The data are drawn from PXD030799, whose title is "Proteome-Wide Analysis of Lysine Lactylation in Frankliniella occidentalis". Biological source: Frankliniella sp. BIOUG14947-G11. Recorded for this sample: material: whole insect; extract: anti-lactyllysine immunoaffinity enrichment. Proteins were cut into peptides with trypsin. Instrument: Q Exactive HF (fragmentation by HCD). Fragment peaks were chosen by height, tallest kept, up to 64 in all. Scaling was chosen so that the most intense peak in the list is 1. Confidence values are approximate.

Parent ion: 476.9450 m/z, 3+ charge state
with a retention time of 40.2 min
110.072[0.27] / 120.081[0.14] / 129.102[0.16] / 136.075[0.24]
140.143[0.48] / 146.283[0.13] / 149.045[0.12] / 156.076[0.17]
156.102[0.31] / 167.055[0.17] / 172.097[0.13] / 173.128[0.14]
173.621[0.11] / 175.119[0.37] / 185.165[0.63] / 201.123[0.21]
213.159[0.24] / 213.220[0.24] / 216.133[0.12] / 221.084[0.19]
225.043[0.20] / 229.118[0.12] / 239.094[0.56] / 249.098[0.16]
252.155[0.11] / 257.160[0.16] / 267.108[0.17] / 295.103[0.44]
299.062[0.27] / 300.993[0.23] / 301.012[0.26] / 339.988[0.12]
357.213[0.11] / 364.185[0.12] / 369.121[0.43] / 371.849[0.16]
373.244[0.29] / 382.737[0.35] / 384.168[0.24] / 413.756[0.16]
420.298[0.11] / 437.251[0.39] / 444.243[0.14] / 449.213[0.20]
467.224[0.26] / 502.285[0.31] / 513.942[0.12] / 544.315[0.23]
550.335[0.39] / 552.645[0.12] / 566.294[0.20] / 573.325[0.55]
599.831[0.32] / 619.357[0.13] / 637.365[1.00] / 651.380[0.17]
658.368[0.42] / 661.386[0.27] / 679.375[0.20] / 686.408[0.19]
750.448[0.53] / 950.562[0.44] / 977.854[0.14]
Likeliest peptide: LVEHK(+72.02)ISLYVR, 0.90
Error: -0.3 ppm
Bond coverage: 9 of 10
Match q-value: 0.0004
Protein match: ATP-citrate synthase (LOC113209811, A0A6J1SR61)
Location: 369-379
Order not fixed by the main ion series: Y9-V10
Marked peaks:
m/z 110.072: imm H
m/z 136.075: imm Y
m/z 175.119: y1
m/z 185.165: a2
m/z 213.159: b2
m/z 257.160: y2-NH3
m/z 364.185: int(SLY)
m/z 437.251: y3
m/z 449.213: int(EHK(+72.02)-H2O)
m/z 467.224: int(EHK(+72.02))
m/z 544.315: y8++
m/z 550.335: y4
m/z 566.294: int(VEHK(+72.02))
m/z 599.831: y9-H2O++
m/z 619.357: y5-H2O
m/z 637.365: y5
m/z 651.380: a5
m/z 658.368: y10++
m/z 679.375: b5
m/z 750.448: y6
m/z 950.562: y7